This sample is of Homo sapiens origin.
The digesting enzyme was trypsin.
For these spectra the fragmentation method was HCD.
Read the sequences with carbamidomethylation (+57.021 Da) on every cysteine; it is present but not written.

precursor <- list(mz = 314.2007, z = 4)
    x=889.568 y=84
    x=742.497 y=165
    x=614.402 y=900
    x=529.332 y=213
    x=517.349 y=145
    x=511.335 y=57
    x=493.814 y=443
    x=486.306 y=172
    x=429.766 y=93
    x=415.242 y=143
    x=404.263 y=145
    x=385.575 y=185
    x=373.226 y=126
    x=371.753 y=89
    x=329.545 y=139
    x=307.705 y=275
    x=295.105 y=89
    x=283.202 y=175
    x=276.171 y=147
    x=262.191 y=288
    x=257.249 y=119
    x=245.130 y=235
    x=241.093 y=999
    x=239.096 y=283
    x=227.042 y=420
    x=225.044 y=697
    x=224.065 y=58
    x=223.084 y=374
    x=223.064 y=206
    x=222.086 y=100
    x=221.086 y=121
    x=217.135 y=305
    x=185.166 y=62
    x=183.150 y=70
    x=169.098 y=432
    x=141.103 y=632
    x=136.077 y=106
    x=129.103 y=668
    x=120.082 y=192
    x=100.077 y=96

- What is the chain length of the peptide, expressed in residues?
  11 residues in total.

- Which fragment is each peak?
  614.402 y5 | 129.103 y1-18 | 493.814 y8^2+ | 307.705 y5^2+ | 529.332 y9^2+ | 120.082 imm. F | 385.575 y10^3+ | 486.306 internal-FKPI | 742.497 y6 | 404.263 y3 | 517.349 y4 | 329.545 y8^3+ | 373.226 internal-PFK | 371.753 y6^2+ | 889.568 y7

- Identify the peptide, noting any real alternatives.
  VPAPFKPITRK
Reliability: 99%

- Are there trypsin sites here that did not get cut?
  1 found, after R10.